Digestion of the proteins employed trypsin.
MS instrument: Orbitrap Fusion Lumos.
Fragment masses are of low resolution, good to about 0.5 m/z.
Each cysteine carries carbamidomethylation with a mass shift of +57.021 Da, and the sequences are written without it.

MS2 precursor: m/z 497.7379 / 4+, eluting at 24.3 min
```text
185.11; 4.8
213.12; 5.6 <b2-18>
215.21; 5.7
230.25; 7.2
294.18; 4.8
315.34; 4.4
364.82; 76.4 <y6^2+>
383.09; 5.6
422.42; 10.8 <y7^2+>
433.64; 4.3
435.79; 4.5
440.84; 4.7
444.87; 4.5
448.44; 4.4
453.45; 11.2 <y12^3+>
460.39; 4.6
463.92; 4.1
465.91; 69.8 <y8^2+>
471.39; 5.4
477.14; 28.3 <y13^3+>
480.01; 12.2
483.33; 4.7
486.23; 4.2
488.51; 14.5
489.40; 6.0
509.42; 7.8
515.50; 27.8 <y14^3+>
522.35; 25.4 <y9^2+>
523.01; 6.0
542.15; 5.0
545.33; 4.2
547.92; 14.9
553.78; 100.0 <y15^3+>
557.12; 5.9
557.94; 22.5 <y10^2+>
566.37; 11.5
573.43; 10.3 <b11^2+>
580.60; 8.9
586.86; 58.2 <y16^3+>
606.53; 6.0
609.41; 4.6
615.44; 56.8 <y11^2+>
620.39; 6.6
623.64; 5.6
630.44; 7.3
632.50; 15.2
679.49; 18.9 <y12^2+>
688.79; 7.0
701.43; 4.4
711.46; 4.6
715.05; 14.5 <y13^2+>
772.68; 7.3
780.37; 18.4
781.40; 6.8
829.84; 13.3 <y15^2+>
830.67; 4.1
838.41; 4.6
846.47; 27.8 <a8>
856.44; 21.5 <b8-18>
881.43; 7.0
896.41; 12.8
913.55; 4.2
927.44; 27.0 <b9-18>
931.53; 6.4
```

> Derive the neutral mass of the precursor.
Computed: 1986.922 Da. Method: (m/z − 1.00728) × 4.

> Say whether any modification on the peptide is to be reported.
No, nothing to report.

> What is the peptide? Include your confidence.
ETVDDAKDAISDGPDRQR 99%

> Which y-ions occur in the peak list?
y6, y7, y8, y9, y10, y11, y12, y13, y14, y15 and y16.

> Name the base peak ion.
At m/z 553.78: y15^3+, corresponding to the last 15 residues (DDAKDAISDGPDRQR), charge 3+.

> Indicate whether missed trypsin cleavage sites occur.
Cleavage was missed after K7 and R16, for a total of 2.